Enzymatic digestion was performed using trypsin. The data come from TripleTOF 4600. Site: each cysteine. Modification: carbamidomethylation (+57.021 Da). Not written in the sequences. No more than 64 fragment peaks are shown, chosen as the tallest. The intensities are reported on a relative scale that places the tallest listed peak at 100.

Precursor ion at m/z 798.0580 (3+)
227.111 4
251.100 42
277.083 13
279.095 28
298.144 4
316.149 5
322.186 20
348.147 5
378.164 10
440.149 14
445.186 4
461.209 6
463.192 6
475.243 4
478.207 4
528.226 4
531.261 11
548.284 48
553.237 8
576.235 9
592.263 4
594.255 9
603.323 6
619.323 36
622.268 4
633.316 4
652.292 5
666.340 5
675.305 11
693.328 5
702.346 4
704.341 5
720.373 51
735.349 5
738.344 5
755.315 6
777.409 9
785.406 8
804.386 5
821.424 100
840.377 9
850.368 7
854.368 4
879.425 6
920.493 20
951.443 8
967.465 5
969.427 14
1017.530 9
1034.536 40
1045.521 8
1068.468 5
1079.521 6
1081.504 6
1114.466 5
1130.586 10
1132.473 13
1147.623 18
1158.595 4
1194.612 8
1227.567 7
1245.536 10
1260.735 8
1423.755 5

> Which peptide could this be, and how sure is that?
DYVDTVM(+15.99)EYLINVTTAPEFR
Estimated probability: 0.99
Other possibilities: none

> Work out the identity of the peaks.
mz,ion
322.186,y2
548.284,y4
619.323,y5
720.373,y6
821.424,y7
920.493,y8
1034.536,y9
1147.623,y10
1423.755,y12
279.095,b2
378.164,b3
594.255,b5
1132.473,b9
1245.536,b10
531.261,y4-NH3
702.346,y6-H2O
804.386,y7-NH3
1130.586,y10-NH3
576.235,b5-H2O
675.305,b6-H2O
1114.466,b9-H2O
251.100,a2
298.144,int. APE
440.149,int. M(+15.99)EY
553.237,int. M(+15.99)EYL

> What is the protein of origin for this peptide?
Cytochrome b-c1 complex subunit 2, mitochondrial (XELAEV_18047636mg, A0A974H1R4), residues 158 to 177; it is shared, with other genes numbering 2.

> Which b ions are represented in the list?
b2, b3, b5, b9 and b10.

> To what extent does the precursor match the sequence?
theoretical_mz=798.0508; error=+9.1 ppm.